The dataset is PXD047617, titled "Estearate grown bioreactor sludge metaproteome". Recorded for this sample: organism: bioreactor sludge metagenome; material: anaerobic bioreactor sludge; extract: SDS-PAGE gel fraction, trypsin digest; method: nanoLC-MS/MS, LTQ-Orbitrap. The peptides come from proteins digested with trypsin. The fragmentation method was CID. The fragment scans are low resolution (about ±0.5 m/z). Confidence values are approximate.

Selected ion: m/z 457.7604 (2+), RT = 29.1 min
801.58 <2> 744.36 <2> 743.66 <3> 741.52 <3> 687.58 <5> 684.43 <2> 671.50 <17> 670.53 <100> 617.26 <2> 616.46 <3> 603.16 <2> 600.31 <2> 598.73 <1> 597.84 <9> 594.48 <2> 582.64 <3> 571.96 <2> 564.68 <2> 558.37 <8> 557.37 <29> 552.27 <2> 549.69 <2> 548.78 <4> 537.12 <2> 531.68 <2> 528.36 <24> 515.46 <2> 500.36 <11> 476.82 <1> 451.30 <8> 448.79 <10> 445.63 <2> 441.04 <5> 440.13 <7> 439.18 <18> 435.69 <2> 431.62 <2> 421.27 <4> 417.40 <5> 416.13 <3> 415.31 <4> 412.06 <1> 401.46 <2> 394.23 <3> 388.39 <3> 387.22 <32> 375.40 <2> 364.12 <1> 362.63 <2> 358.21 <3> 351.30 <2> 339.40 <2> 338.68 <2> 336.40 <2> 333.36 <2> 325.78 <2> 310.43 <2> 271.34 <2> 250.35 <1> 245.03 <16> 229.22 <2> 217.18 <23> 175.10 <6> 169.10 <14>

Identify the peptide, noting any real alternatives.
{"IMLGLPDR": "99%"}

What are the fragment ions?
y_1 at 175.10, a_2 at 217.18, b_2 at 245.03, b_3 at 358.21, y_3 at 387.22, y_3 isotope at 388.39, y_7^2+ at 401.46, b_4 at 415.31, parent-H2O^2+ at 448.79, y_4 at 500.36, b_5 at 528.36, y_5 at 557.37, y_5 isotope at 558.37, y_6 at 670.53, y_6 isotope at 671.50

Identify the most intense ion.
The identity of the m/z 670.53 peak is y_6: the last 6 residues (LGLPDR), charge 1+.

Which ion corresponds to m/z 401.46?
The ion y_7^2+ accounts for m/z 401.46: the last 7 residues (MLGLPDR), charge 2+.

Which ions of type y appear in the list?
y1, y3, y4, y5, y6 and y7.